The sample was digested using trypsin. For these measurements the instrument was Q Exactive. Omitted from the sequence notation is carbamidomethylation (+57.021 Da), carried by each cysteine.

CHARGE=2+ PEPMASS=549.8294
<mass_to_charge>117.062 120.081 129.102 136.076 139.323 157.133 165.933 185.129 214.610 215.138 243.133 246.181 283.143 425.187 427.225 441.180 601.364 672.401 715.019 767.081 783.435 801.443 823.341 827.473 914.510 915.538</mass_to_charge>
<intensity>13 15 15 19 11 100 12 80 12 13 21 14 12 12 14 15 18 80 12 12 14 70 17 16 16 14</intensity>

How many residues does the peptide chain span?
11 residues long.

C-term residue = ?
Residue: lysine (K).

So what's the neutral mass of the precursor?
1097.644 Da, calculated as (m/z − 1.00728) × 2.

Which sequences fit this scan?
ALIEAGANIVK
ID confidence: 0.99

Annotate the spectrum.
246.181 [y2]; 601.364 [y6]; 672.401 [y7]; 801.443 [y8]; 185.129 [b2]; 129.102 [y1-H2O]; 783.435 [y8-H2O]; 157.133 [a2]; 215.138 [internal-IE-CO]; 243.133 [internal-IE]

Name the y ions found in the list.
y2, y6, y7 and y8.

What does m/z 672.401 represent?
m/z 672.401 is y7: the last 7 residues (AGANIVK), charge 1+.

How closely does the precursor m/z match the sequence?
The m/z should be 549.8295 in theory, so the error is -0.2 ppm.